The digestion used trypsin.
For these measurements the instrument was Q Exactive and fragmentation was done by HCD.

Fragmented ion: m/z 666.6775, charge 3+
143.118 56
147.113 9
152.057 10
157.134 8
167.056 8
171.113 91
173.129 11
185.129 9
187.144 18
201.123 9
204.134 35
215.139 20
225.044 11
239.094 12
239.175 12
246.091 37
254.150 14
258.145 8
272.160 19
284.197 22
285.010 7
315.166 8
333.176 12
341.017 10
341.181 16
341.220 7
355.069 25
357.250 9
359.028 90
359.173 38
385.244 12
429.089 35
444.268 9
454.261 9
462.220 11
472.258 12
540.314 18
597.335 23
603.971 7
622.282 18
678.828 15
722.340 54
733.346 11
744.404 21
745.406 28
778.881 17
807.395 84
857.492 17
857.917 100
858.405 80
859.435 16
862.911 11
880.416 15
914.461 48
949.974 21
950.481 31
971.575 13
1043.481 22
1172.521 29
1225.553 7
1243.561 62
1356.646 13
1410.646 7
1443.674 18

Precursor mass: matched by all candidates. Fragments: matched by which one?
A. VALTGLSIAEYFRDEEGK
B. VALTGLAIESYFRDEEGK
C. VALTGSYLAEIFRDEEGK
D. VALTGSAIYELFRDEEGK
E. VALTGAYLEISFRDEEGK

VALTGLSIAEYFRDEEGK, choice A. Matching the b and y ions to the spectrum gives 22 for A, 17 for B, 14 for C, 14 for D and 14 for E.

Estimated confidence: 99%
Explained peaks: 143.118: a2 | 147.113: y1 | 157.134: internal AL-CO | 171.113: b2 | 173.129: internal LS-CO | 185.129: internal AL | 187.144: internal LT-CO | 201.123: internal LS | 204.134: y2 | 215.139: internal LT | 254.150: internal LTG-H2O | 258.145: internal GLS | 272.160: internal LTG | 284.197: b3 | 315.166: y3-H2O | 333.176: y3 | 357.250: a4 | 385.244: b4 | 462.220: y4 | 622.282: y10++ | 678.828: y11++ | 722.340: y12++ | 733.346: y6 | 778.881: y13++ | 807.395: y14++ | 857.917: y15++ | 880.416: y7 | 914.461: y16++ | 949.974: y17++ | 950.481: y17++ 13C | 1043.481: y8 | 1172.521: y9 | 1225.553: y10-H2O | 1243.561: y10 | 1356.646: y11 | 1443.674: y12